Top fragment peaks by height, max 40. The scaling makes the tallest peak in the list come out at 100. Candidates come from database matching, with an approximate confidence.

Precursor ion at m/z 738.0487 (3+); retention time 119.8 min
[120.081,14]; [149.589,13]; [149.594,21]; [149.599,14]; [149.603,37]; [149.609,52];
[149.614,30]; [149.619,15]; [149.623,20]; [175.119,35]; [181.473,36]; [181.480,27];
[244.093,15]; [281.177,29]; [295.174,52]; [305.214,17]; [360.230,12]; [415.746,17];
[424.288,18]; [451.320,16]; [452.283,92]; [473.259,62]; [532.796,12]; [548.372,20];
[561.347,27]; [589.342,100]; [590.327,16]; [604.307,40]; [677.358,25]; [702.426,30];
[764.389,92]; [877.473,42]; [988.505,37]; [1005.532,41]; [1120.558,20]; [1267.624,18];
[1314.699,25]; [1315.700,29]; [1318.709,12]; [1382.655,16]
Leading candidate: [+304.2071]-FHLQDFDQLSSSSAAVR
Assignment confidence: 0.99
Modified residues: a TMTpro tag on the N-terminus | Chemical formula: C91[13C]7H151N25[15N]2O31 | Calculated mass: 2211.1245 Da | Precursor error: -0.1 ppm | Matched intensity: 66% | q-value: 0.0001 | Protein match: Transmembrane protein 17 (Tmem17, Q8K0U3) | Position in protein: 173-189 | Neutral mass: 2211.124 Da | Residues whose order the peaks leave open: S12-V16
Fragment annotation:
  120.081 imm(F)
  175.119 y1
  244.093 int(QD)
  295.174 b2^2+
  305.214 tag ion
  415.746 b4^2+
  424.288 a1
  452.283 b1
  473.259 b5^2+
  561.347 a2
  589.342 b2
  590.327 y6
  604.307 b7^2+
  677.358 y7
  702.426 b3
  764.389 y8
  877.473 y9
  988.505 y10-NH3
  1005.532 y10
  1120.558 y11
  1267.624 y12
  1382.655 y13

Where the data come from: Species in the dataset: Homo sapiens and Mus musculus. Conditions of this sample: run type: fraction series; material: hippocampus; tmt channels: wild type and Crbn knockout mice (4 each); fraction: 14. Cleaved with trypsin. Setup: Orbitrap Eclipse, HCD.